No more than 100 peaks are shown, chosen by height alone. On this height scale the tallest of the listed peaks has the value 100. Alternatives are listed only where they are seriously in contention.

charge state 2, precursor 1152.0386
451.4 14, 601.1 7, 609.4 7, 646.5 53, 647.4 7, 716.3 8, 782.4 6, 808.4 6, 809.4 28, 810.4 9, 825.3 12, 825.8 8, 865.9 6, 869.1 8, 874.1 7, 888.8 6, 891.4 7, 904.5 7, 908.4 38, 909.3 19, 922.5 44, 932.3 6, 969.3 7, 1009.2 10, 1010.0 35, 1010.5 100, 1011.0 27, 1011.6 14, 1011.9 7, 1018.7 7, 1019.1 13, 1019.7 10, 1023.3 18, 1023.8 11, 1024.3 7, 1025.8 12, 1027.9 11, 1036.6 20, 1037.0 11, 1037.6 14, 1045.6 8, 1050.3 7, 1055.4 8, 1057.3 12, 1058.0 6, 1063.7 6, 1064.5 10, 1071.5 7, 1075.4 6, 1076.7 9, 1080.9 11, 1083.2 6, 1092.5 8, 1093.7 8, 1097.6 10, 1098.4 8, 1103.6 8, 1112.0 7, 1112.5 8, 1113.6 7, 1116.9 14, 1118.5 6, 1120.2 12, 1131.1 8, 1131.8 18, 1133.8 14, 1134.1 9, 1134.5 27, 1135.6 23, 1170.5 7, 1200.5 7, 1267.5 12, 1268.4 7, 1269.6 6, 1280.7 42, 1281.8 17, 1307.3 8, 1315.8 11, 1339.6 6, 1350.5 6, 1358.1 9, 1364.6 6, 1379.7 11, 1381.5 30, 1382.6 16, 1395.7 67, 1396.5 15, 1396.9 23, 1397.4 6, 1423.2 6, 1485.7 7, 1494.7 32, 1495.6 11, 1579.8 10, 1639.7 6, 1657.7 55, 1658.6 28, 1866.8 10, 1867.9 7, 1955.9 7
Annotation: 1395.7 [b9] | 1657.7 [y15] | 646.5 [b3] | 922.5 [b5] | 1280.7 [b8] | 908.4 [y9] | 1494.7 [y14] | 1381.5 [y13] | 809.4 [b4] | 1658.6 [y15 M+1] | 1134.5 [b7-NH3 or y11-H2O] | 1036.6 [b6] | 909.3 [y9 M+1] | 1023.3 [y10] | 1281.8 [b8 M+1] | 1382.6 [y13 M+1] | 1396.5 [b9 M+1] | 1267.5 [y12] | 1495.6 [y14 M+1] | 1019.7 [b6-NH3] | 1579.8 [b11] | 1866.8 [y17-NH3 or b14] | 810.4 [b4 M+1] | 1018.7 [b6-H2O] | 647.4 [b3 M+1] | 1268.4 [y12 M+1] | 904.5 [b5-H2O] | 1639.7 [y15-H2O]
Peptide call: (tmtpro)-DLIYINDEDPSSSIESSD (prob. 90%)
Molecular formula: C91[13C]7H152N20[15N]2O41 | Monoisotopic mass: 2302.0661 Da | Explained intensity: 45% | Bond coverage: 7 of 17 | Species: Homo sapiens | Neutral mass: 2302.063 Da | Peptide ends: one end was not made by the enzyme | Order not shown by the fragments: D1-I3, D7-E8, P10-S11, S12-D18

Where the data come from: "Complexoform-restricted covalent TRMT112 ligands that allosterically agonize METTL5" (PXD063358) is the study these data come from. The sample was prepared from Homo sapiens. Experimental condition: strain: Ramos; material: cells; extract: streptavidin enrichment of probe-labelled proteins (protein-directed ABPP); method: TMT multiplex, MS3, Orbitrap; multiplexed conditions: DMSO or competitors FWG-1A, FWG-1B, FWG-2A, FWG-2B (50 µM, 3 h) followed by alkyne probes FWG-3A, FWG-3B, FWG-4A, FWG-4B (10 µM, 1 h); fraction: 03. The peptides result from digestion with trypsin. Fragmentation mode: CID. The fragment scans are low resolution (about ±0.5 m/z).